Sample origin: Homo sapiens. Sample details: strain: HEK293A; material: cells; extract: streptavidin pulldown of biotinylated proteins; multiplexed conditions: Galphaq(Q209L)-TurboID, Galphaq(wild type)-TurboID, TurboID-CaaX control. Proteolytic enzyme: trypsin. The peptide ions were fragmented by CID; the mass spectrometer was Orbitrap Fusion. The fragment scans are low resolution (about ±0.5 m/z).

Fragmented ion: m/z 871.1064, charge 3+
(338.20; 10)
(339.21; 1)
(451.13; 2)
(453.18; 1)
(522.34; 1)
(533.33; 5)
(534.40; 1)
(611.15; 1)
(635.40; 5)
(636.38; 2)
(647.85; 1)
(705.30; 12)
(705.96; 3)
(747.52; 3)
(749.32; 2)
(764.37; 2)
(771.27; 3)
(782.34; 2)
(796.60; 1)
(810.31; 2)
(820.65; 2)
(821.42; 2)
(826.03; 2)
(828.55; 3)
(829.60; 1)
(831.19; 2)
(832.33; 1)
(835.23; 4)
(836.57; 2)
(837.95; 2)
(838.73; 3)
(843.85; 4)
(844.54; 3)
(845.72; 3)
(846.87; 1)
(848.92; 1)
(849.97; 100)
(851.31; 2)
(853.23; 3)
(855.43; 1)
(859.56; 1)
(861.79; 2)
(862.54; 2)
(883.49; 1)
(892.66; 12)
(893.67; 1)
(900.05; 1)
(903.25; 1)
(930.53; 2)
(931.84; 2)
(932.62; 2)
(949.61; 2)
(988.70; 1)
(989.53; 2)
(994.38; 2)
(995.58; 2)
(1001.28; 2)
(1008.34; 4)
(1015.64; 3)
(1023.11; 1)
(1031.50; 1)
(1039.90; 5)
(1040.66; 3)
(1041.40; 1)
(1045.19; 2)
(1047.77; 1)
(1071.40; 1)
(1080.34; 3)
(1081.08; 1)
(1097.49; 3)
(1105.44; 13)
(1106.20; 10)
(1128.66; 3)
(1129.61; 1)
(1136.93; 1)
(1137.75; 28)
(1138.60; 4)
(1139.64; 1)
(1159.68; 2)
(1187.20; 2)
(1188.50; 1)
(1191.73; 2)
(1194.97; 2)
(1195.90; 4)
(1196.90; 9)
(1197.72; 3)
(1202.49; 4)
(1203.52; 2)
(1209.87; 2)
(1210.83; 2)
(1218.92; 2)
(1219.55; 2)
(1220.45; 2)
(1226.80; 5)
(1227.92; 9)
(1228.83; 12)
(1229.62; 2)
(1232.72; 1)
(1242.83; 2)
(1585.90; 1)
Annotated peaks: {"338.20": "y2", "828.55": "y6", "1202.49": "y9", "1039.90": "y14++", "1097.49": "y15++", "533.33": "b2", "862.54": "b5", "705.30": "b7++", "771.27": "b8++", "835.23": "b9++", "892.66": "b10++", "1015.64": "b12++", "1080.34": "b13++", "1137.75": "b14++", "844.54": "b5-H2O", "1128.66": "b14-H2O++", "534.40": "b2 isotope", "829.60": "y6 isotope", "1203.52": "y9 isotope"}
Peptide candidates:
* [TMTpro]-LDSELK[TMTpro]N[Deamidated]MQDM[Oxidation]VEDYR, probability 0.95
PTMs: a TMTpro tag on the N-terminus, a TMTpro tag on K6, deamidation on N7 and oxidation on M11
Elemental formula: C98[13C]14H181N23[15N]4O39S2
Mass error: +6.6 ppm
Explained intensity: 27%
Bonds covered: 10 of 15
Measured neutral mass: 2610.297 Da
Residues the ladder does not order: S3-L5, K6-N7, M11-V12, Y15-R16